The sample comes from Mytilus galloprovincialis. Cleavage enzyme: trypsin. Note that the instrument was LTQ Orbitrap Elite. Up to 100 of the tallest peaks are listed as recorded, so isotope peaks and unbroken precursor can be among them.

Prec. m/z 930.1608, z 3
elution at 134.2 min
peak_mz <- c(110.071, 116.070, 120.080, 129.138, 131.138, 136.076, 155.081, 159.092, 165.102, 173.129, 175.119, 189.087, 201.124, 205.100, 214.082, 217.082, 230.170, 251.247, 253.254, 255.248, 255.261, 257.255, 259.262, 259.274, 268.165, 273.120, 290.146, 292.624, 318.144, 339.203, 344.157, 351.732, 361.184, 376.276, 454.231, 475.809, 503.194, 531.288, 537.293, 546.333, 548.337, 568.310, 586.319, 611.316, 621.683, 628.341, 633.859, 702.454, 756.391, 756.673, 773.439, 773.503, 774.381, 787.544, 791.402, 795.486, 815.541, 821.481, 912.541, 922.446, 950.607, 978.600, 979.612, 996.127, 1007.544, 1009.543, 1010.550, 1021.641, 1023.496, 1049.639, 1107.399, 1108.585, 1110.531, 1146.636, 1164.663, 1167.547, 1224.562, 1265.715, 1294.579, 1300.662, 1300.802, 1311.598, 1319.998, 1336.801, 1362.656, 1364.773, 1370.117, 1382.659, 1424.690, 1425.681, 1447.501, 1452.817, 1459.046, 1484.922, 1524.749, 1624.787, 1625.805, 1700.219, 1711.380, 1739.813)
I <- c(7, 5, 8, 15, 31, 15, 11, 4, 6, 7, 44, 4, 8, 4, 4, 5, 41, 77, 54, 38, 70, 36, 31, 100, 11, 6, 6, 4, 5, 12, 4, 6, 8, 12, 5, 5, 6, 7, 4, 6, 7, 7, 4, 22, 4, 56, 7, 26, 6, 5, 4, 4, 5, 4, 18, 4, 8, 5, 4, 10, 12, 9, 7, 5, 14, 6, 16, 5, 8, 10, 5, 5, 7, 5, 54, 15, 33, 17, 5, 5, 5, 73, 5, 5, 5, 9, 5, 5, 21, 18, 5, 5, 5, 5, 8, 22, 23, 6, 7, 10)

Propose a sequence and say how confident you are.
[TMT6plex]-K[TMT6plex]DLYAN[Deamidated]TVLSGGSTMYPGIADR (confident, 99%)

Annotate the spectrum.
tag reporter = 129.138; tag reporter = 131.138; immonium Y = 136.076; PG internal = 155.081; TV-CO internal = 173.129; y1 = 175.119; ST internal = 189.087; TV internal = 201.124; N[Deamidated]T internal = 217.082; whole tag = 230.170; PGI internal = 268.165; y2-NH3 = 273.120; y2 = 290.146; YPG internal = 318.144; PGIA internal = 339.203; y3-NH3 = 344.157; b2²⁺ = 351.732; y3 = 361.184; PGIAD internal = 454.231; y5 = 531.288; y6-NH3 = 611.316; y6 = 628.341; b2 = 702.454; y7-NH3 = 774.381; a3 = 787.544; y7 = 791.402; b3 = 815.541; y8 = 922.446; a4 = 950.607; b4 = 978.600; a5 = 1021.641; y9 = 1023.496; b5 = 1049.639; y10 = 1110.531; b6 = 1164.663; y11 = 1167.547; y12 = 1224.562; b7 = 1265.715; y13-NH3 = 1294.579; y13 = 1311.598; b8 = 1364.773; y14 = 1424.690; y16 = 1624.787; y17 = 1739.813

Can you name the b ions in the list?
b2, b3, b4, b5, b6, b7 and b8.

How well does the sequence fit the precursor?
Compared with the calculated m/z (930.1579), the error amounts to +3.1 ppm.

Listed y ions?
y1, y2, y3, y5, y6, y7, y8, y9, y10, y11, y12, y13, y14, y16 and y17.

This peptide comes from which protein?
Actin (MGAL_10B092169A, A0A8B6GYR0), residues 292 to 313; it is shared, with other genes numbering 4.